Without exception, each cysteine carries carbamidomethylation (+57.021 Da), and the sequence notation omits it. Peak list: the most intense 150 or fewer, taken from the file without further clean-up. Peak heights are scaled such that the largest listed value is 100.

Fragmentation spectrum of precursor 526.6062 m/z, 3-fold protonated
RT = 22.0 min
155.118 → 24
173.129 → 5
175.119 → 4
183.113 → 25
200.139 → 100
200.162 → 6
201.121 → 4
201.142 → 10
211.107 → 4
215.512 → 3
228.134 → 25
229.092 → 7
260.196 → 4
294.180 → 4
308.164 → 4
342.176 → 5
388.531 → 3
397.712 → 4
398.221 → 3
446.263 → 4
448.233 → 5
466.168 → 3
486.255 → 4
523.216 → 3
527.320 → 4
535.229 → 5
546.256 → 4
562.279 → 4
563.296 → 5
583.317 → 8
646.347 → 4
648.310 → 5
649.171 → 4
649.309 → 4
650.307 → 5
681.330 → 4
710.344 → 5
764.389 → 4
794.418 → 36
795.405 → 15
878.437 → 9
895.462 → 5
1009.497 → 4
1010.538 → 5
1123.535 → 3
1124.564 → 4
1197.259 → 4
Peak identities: 260.20: y2, 446.26: y4, 583.32: y5, 794.42: y7, 397.71: y7^2+, 895.46: y8, 448.23: y8^2+, 1009.50: y9, 1123.54: y10, 562.28: y10^2+, 228.13: b2, 342.18: b3, 878.44: y8-17, 211.11: b2-17, 200.14: a2, 229.09: int(NN), 648.31: int(PNHDAI), 201.14: a2 isotope, 649.31: int(PNHDAI) isotope
Putative IDs:
  NINLNNTPNHDAIK	99%
Chemical formula: C66H108N22O23; Precursor error: +0.6 ppm; Explained intensity: 60%; Bonds covered: 9 of 13; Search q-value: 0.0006; Observed mass: 1576.797 Da; Order not fixed by the main ion series: N1-I2, P8-N9, D11-A12, I13-K14

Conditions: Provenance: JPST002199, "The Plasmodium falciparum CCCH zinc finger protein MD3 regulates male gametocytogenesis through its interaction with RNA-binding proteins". Recorded for this sample: organism: Plasmodium falciparum. The proteins had been digested by trypsin. Fragmentation type: HCD.